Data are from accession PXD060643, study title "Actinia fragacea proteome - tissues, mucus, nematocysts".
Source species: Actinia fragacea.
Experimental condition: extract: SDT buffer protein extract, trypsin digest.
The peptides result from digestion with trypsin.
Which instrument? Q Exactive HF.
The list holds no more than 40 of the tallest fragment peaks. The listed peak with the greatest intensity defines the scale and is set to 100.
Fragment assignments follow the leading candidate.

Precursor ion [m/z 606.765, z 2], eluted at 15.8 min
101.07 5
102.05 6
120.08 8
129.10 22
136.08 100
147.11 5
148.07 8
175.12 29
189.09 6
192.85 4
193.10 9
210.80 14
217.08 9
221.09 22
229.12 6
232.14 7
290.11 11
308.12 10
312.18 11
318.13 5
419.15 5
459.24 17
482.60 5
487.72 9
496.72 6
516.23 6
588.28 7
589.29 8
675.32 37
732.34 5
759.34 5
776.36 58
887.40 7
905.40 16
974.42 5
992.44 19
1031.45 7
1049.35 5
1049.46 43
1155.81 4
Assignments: 175.12: y1 +R, 312.18: y2 +H, 459.24: y3 +F, 588.28: y4 +E, 675.32: y5 +S, 776.36: y6 +T, 905.40: y7 +E, 992.44: y8 +S, 496.72: y8^2, 1049.46: y9 +G, 221.09: b2 +YG, 308.12: b3 +S, 759.34: y6-17, 887.40: y7-18, 974.42: y8-18, 487.72: y8-18^2, 1031.45: y9-18, 516.23: y9-18^2, 290.11: b3-18, 419.15: b4-18, 193.10: a2, 189.09: internal-TS, 217.08: internal-SE, 318.13: internal-SET, 102.05: Imm-E, 120.08: Imm-F, 136.08: Imm-Y
Top hit: YGSETSEFHR
Certainty: 99%
Molecular formula: C52H73N15O19
Intensity explained: 83%
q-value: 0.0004
Precursor neutral mass: 1211.515 Da
Stretches of unproven order: none